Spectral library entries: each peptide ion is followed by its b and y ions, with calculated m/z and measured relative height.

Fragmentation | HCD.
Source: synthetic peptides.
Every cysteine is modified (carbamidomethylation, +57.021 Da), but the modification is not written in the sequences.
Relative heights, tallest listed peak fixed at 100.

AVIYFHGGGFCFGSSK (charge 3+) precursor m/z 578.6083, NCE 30
ion 147.113: 13 (y1)
ion 171.113: 39 (b2)
ion 234.145: 9 (y2)
ion 284.197: 3 (b3)
ion 321.177: 3 (y3)
ion 378.198: 12 (y4)
ion 525.264: 12 (b10^2)
ion 525.267: 12 (y5)
ion 570.748: 75 (y11^2)
ion 644.282: 32 (y12^2)
ion 685.297: 8 (y6)
ion 725.814: 49 (y13^2)
ion 782.356: 100 (y14^2)
ion 831.890: 4 (y15^2)
ion 889.387: 2 (y8)
ion 946.409: 13 (y9)
ion 1003.430: 50 (y10)
ion 1140.489: 14 (y11)
ion 1287.557: 3 (y12)

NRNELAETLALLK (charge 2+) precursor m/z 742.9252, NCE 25
ion 147.113: 40 (y1)
ion 260.197: 49 (y2)
ion 271.151: 4 (b2)
ion 373.281: 21 (y3)
ion 385.194: 2 (b3)
ion 414.204: 2 (b7^2)
ion 444.318: 15 (y4)
ion 464.728: 10 (b8^2)
ion 514.237: 9 (b4)
ion 521.270: 29 (b9^2)
ion 556.788: 100 (b10^2)
ion 557.402: 4 (y5)
ion 613.330: 40 (b11^2)
ion 627.321: 5 (b5)
ion 658.450: 10 (y6)
ion 669.872: 13 (b12^2)
ion 698.358: 4 (b6)
ion 787.492: 3 (y7)
ion 827.401: 14 (b7)
ion 858.529: 6 (y8)
ion 928.448: 10 (b8)
ion 971.614: 9 (y9)
ion 1041.532: 15 (b9)
ion 1112.569: 49 (b10)
ion 1214.699: 3 (y11)
ion 1225.654: 56 (b11)
ion 1338.738: 37 (b12)

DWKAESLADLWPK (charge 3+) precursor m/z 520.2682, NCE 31
ion 147.113: 10 (y1)
ion 244.166: 100 (y2)
ion 272.168: 3 (y4^2)
ion 302.114: 9 (b2)
ion 359.164: 6 (b6^2)
ion 365.200: 5 (y6^2)
ion 415.706: 1 (b7^2)
ion 421.742: 1 (y7^2)
ion 430.245: 23 (y3)
ion 501.246: 6 (b4)
ion 543.329: 31 (y4)
ion 629.346: 9 (y11^2)
ion 630.288: 12 (b5)
ion 658.356: 64 (y5)
ion 717.320: 51 (b6)
ion 729.393: 87 (y6)
ion 830.404: 18 (b7)
ion 842.477: 5 (y7)
ion 901.441: 1 (b8)
ion 929.509: 3 (y8)
ion 1016.468: 6 (b9)
ion 1129.552: 1 (b10)

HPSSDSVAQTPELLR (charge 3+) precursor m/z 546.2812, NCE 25
ion 175.119: 10 (y1)
ion 235.119: 9 (b2)
ion 314.195: 43 (y5^2)
ion 355.659: 10 (b7^2)
ion 364.719: 6 (y6^2)
ion 391.177: 24 (b8^2)
ion 401.287: 7 (y3)
ion 455.207: 7 (b9^2)
ion 505.731: 17 (b10^2)
ion 611.242: 28 (b6)
ion 627.382: 100 (y5)
ion 710.310: 56 (b7)
ion 728.430: 39 (y6)
ion 781.348: 28 (b8)
ion 856.489: 23 (y7)
ion 909.406: 17 (b9)
ion 927.526: 11 (y8)
ion 1010.454: 8 (b10)

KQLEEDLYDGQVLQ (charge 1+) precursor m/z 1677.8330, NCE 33
ion 147.076: 6 (y1)
ion 257.161: 9 (b2)
ion 370.245: 23 (b3)
ion 499.287: 21 (b4)
ion 628.330: 37 (b5)
ion 743.357: 96 (b6)
ion 856.441: 72 (b7)
ion 1019.504: 69 (b8)
ion 1134.531: 100 (b9)
ion 1191.553: 16 (b10)
ion 1319.611: 55 (b11)
ion 1418.680: 38 (b12)
ion 1531.764: 16 (b13)

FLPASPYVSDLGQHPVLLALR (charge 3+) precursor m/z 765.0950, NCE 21
ion 175.119: 4 (y1)
ion 261.160: 36 (b2)
ion 358.213: 2 (b3)
ion 429.250: 4 (b4)
ion 516.282: 12 (b5)
ion 608.880: 5 (y11^2)
ion 666.393: 2 (y12^2)
ion 709.909: 6 (y13^2)
ion 756.878: 2 (b14^2)
ion 776.398: 2 (b7)
ion 781.529: 4 (y7)
ion 840.975: 3 (y15^2)
ion 889.502: 70 (y16^2)
ion 933.018: 27 (y17^2)
ion 968.536: 9 (y18^2)
ion 1017.063: 100 (y19^2)

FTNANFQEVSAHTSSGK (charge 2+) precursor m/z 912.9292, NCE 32
ion 147.113: 5 (y1)
ion 204.134: 16 (y2)
ion 249.123: 22 (b2)
ion 291.166: 19 (y3)
ion 363.166: 40 (b3)
ion 378.198: 39 (y4)
ion 434.203: 32 (b4)
ion 479.246: 49 (y5)
ion 548.246: 21 (b5)
ion 565.775: 3 (y11^2)
ion 616.305: 67 (y6)
ion 639.310: 6 (y12^2)
ion 687.342: 37 (y7)
ion 695.315: 22 (b6)
ion 696.331: 14 (y13^2)
ion 731.850: 9 (y14^2)
ion 774.374: 100 (y8)
ion 788.871: 20 (y15^2)
ion 823.373: 7 (b7)
ion 839.395: 10 (y16^2)
ion 873.442: 58 (y9)
ion 952.416: 6 (b8)
ion 1002.485: 69 (y10)
ion 1051.484: 4 (b9)
ion 1130.544: 61 (y11)
ion 1277.612: 60 (y12)
ion 1346.612: 5 (b12)
ion 1391.655: 47 (y13)
ion 1447.660: 4 (b13)
ion 1462.692: 15 (y14)
ion 1576.735: 9 (y15)

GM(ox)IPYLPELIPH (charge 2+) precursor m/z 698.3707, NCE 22
ion 156.077: 1 (y1)
ion 205.064: 62 (b2)
ion 253.130: 16 (y2)
ion 318.148: 54 (b3)
ion 366.214: 4 (y3)
ion 409.742: 1 (y7^2)
ion 415.201: 2 (b4)
ion 479.298: 1 (y4)
ion 539.800: 56 (y9^2)
ion 578.264: 4 (b5)
ion 596.342: 25 (y10^2)
ion 608.340: 1 (y5)
ion 669.860: 1 (y11^2)
ion 691.348: 27 (b6)
ion 705.393: 38 (y6)
ion 788.401: 1 (b7)
ion 818.477: 6 (y7)
ion 917.444: 1 (b8)
ion 981.540: 4 (y8)
ion 1030.528: 3 (b9)
ion 1078.593: 100 (y9)
ion 1143.612: 6 (b10)
ion 1191.677: 5 (y10)

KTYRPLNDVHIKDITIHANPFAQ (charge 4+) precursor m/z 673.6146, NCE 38
ion 147.076: 100 (y1)
ion 218.114: 17 (y2)
ion 494.764: 26 (b8^2)
ion 544.298: 18 (b9^2)
ion 549.314: 9 (b4)
ion 612.828: 81 (b10^2)
ion 669.370: 26 (b11^2)
ion 682.381: 54 (b17^3)
ion 706.060: 30 (b18^3)
ion 733.417: 10 (b12^2)
ion 744.075: 49 (b19^3)
ion 776.425: 13 (b20^3)
ion 790.931: 16 (b13^2)
ion 897.997: 19 (b15^2)
ion 954.539: 33 (b16^2)
ion 988.521: 80 (b8)
ion 1087.589: 38 (b9)
ion 1224.648: 11 (b10)

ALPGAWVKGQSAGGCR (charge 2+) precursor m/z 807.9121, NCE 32
ion 175.119: 7 (y1)
ion 640.841: 6 (b14^2)
ion 695.388: 5 (b7)
ion 715.852: 100 (y14^2)
ion 735.320: 7 (y7)
ion 772.394: 6 (y15^2)
ion 792.342: 40 (y8)
ion 920.437: 33 (y9)
ion 1019.505: 11 (y10)
ion 1205.584: 8 (y11)
ion 1276.621: 5 (y12)
ion 1333.643: 11 (y13)
ion 1430.696: 7 (y14)

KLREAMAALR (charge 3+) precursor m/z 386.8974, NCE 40
ion 175.119: 100 (y1)
ion 242.186: 1 (b2)
ion 264.169: 3 (b4^2)
ion 281.163: 1 (y5^2)
ion 288.203: 25 (y2)
ion 299.687: 5 (b5^2)
ion 359.240: 48 (y3)
ion 398.287: 2 (b3)
ion 430.277: 81 (y4)
ion 459.253: 12 (y8^2)
ion 515.795: 53 (y9^2)
ion 527.330: 4 (b4)
ion 561.318: 20 (y5)
ion 598.367: 8 (b5)
ion 632.355: 17 (y6)
ion 729.408: 2 (b6)
ion 761.397: 20 (y7)
ion 800.445: 1 (b7)

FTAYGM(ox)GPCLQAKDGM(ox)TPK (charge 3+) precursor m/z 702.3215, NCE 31
ion 147.113: 10 (y1)
ion 244.166: 51 (y2)
ion 249.123: 49 (b2)
ion 320.160: 18 (b3)
ion 345.213: 10 (y3)
ion 396.700: 3 (y7^2)
ion 432.218: 3 (y8^2)
ion 483.224: 5 (b4)
ion 496.247: 2 (y9^2)
ion 540.245: 2 (b5)
ion 549.270: 22 (y5)
ion 552.790: 5 (y10^2)
ion 632.805: 3 (y11^2)
ion 664.297: 18 (y6)
ion 681.331: 39 (y12^2)
ion 709.842: 86 (y13^2)
ion 783.360: 21 (y14^2)
ion 792.392: 13 (y7)
ion 811.870: 100 (y15^2)
ion 863.429: 23 (y8)
ion 893.402: 50 (y16^2)
ion 928.921: 41 (y17^2)
ion 979.444: 7 (y18^2)
ion 991.488: 11 (y9)
ion 1104.572: 6 (y10)
ion 1361.655: 5 (y12)
ion 1418.677: 5 (y13)